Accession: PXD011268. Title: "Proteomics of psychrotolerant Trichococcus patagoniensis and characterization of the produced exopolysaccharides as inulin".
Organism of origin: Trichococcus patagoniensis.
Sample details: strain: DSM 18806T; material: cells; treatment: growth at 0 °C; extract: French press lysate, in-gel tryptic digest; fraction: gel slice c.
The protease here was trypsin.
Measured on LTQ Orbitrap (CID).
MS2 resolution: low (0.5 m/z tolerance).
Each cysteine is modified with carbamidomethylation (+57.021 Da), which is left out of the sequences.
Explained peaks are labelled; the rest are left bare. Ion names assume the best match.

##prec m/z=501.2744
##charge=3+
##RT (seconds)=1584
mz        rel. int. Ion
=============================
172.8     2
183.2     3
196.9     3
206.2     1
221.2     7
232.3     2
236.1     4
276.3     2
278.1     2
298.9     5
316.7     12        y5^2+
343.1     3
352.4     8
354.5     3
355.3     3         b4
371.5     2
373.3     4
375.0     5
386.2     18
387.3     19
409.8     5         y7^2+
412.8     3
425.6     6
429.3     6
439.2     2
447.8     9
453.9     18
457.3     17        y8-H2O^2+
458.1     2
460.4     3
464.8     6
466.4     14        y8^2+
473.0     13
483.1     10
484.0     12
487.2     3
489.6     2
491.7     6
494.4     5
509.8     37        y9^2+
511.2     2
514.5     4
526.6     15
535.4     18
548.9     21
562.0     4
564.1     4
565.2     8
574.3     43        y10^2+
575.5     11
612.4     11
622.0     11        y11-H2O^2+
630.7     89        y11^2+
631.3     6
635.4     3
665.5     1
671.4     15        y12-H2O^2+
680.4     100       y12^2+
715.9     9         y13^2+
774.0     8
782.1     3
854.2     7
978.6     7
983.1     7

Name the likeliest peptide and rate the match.
1. AAVLESIADRTAER [99%]

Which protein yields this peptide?
RNA-binding protein KhpB (khpB, A0A2T5IIM1), residues 208 to 221.